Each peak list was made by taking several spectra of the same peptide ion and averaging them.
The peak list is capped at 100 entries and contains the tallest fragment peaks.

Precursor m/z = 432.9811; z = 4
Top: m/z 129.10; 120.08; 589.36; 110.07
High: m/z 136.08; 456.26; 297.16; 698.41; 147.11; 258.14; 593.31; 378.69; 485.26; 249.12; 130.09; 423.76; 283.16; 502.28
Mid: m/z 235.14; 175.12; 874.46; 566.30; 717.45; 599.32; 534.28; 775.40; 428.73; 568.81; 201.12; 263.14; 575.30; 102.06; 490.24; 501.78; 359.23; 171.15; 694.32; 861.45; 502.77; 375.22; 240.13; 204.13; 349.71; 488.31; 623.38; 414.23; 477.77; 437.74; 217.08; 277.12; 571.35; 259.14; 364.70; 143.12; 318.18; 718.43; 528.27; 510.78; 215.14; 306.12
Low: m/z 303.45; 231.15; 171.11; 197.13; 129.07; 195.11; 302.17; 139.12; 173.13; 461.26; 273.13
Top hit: REGLHYVVVERDEK
Conf.: high, 99%
Modifications: none
Molecular formula: C75H121N23O24
Calculated mass: 1727.8955 Da
Share of listed intensity explained: 49%
Peak annotations: 147.11 = y1 +K; 775.40 = y6; 874.46 = y7 +V; 437.74 = y7²⁺; 568.81 = y9²⁺ +YV; 456.26 = b4; 593.31 = b5 +H; 297.16 = b5²⁺; 378.69 = b6²⁺ +Y; 477.77 = b8²⁺ +VV; 485.26 = b12³⁺; 528.27 = b13³⁺ +E; 129.10 = y1-H2O; 130.09 = y1-NH3; 258.14 = y2-H2O; 575.30 = b5-H2O; 428.73 = prec-NH3⁴⁺; 102.06 = imm(E); 110.07 = imm(H); 136.08 = imm(Y); 259.14 = y2-H2O iso1

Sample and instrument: Biological source: Escherichia coli. The technique used to fragment the peptides was HCD.